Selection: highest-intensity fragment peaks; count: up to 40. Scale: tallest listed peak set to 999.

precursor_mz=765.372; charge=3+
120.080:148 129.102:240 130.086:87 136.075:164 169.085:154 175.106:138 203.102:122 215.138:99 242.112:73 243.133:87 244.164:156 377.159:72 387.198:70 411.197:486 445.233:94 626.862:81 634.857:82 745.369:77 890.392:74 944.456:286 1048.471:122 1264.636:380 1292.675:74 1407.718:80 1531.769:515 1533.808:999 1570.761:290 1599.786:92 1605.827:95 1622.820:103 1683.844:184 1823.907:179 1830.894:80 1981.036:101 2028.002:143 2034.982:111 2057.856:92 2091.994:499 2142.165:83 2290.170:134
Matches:
1. TTGFGM[Oxidation]IYDSLDYAKKNEPK (confidence 0.90)
Formula: C102H156N24O34S; Calculated mass: 2293.0936 Da; Measured neutral mass: 2293.094 Da
Annotation: Imm-F 120.080, y1-H2O 129.102, y1-NH3 130.086, Imm-Y 136.075, a2 175.106, b2 203.102, b3-H2O 242.112, y2 244.164, y16 2+ 944.456, y11 1292.675, y12 1407.718, y13 1570.761, y14 1683.844, y16-CH4SO 1823.907, y15 1830.894, y18-CH4SO 2028.002, y17 2034.982, y18 2091.994

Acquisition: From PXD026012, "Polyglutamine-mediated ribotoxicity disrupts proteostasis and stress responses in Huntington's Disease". The study covers Homo sapiens and Mus musculus. Experimental condition: method: HCD, Orbitrap MS/MS peak list (MaxQuant). Enzyme: trypsin. Note that fragments of known charge are reported as if singly charged.